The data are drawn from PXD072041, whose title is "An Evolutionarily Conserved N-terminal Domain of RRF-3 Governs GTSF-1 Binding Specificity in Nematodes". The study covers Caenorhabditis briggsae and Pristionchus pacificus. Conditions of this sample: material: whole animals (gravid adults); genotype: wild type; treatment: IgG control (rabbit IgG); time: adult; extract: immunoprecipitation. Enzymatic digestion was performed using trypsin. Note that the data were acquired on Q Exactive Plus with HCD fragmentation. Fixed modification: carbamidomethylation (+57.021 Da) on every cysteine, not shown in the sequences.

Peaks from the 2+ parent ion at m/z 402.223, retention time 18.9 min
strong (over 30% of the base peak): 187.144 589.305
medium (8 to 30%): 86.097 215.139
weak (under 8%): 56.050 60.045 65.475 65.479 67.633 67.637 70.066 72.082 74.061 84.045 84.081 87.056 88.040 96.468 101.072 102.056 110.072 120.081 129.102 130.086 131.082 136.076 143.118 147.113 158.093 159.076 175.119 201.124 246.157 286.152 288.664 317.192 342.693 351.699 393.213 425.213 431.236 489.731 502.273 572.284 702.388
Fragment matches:
y1 +R 175.119
y2 +A 246.157
y3 +A 317.192
y4 +N 431.236
y5 +A 502.273
y6 +S 589.305
y7 +L 702.388
y7++ 351.699
b2 +TL 215.139
y1-NH3 158.093
y6-NH3 572.284
y6-H2O++ 286.152
y7-H2O++ 342.693
a1 74.061
a2 187.144
prec-H2O++ 393.213
internal SA-CO 131.082
internal SA 159.076
internal LS 201.124
S immonium 60.045
L/I immonium 86.097
N immonium 87.056
Peptide matches:
1) TLSANAAR (near certain, 99%)
PTMs: none | Intensity explained: 81% | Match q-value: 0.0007 | Protein: T-complex protein 1 subunit alpha (WBGene00204270, A0A2A6CXQ8) | Protein positions: 456-463 | Order not shown by the fragments: none